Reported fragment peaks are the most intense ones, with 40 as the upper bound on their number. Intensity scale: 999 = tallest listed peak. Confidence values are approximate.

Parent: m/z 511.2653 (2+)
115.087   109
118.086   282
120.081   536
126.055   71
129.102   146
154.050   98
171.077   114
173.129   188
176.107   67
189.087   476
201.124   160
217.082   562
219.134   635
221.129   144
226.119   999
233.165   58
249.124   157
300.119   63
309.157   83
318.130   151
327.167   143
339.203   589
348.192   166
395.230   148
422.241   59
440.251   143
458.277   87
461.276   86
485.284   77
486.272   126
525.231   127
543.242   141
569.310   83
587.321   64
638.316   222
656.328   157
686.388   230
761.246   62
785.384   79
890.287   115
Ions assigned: 118.086: y_1 | 120.081: imm(F) | 189.087: a_2 | 201.124: y_2-H2O | 217.082: b_2 | 219.134: y_2 | 221.129: internal-FT-CO | 226.119: internal-PQ | 249.124: internal-FT | 300.119: b_3-H2O | 309.157: internal-TPQ-H2O | 318.130: b_3 | 327.167: internal-TPQ | 339.203: internal-PQL | 348.192: y_3-H2O | 440.251: internal-TPQL | 461.276: y_4-H2O | 486.272: internal-PQLF | 525.231: b_5-H2O | 543.242: b_5 | 587.321: internal-PQLFT | 638.316: b_6-H2O | 656.328: b_6 | 686.388: y_6-H2O | 785.384: b_7-H2O
Sequence: SETPQLFTV
Confidence: almost certain
Modifications: none | Chemical formula: C46H72N10O16 | Explained intensity: 81% | Cleavages seen: 6 of 8 | Protein match: Splicing factor 3B subunit 2 (SF3B2, Q13435) | Position in protein: 778-786 | Taxon: Homo sapiens | Observed mass: 1020.516 Da

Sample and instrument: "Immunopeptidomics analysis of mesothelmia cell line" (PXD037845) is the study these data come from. In terms of species, the sample is from Homo sapiens. There was no protease digestion in this experiment. For these measurements the instrument was Orbitrap Fusion.